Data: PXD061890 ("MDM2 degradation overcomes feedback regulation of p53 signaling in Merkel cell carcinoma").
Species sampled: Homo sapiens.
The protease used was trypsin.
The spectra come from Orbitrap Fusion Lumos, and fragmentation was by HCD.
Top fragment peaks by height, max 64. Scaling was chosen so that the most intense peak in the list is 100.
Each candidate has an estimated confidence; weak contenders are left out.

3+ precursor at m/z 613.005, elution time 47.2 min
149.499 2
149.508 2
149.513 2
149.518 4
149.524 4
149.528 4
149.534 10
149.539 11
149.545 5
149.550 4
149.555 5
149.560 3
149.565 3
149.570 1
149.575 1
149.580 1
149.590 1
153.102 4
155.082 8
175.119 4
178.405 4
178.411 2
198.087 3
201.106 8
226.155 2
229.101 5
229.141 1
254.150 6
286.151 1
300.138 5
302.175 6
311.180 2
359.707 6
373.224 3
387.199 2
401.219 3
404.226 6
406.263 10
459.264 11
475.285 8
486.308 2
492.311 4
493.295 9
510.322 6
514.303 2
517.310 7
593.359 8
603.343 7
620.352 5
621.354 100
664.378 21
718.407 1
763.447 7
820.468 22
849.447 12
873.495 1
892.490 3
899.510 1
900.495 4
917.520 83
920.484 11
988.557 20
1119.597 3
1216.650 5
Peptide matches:
1) (tmtpro)-TSQPMAPGVFLTQR (99%)
Modifications: a TMTpro tag on the N-terminus | Share of listed intensity explained: 78% | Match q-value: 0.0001 | From protein: Lysine-specific demethylase PHF2 (PHF2, O75151) | Measured neutral mass: 1835.993 Da | Residues the ladder does not order: T12-Q13
Assignments: internal-PG 155.082; y1 175.119; internal-PM-CO 201.106; internal-PM 229.101; internal-PGV 254.150; y2-NH3 286.151; internal-PMA 300.138; y6-H2O++ 373.224; y3-NH3 387.199; internal-PGVF 401.219; y3 404.226; b1 406.263; y8++ 459.264; b2-H2O 475.285; b2 493.295; internal-PGVFL 514.303; y4 517.310; a3 593.359; b3-H2O 603.343; b3 621.354; y5 664.378; b4 718.407; y6 763.447; y7 820.468; b5 849.447; a6 892.490; y8-H2O 899.510; y8-NH3 900.495; y8 917.520; b6 920.484; y9 988.557; y10 1119.597; y11 1216.650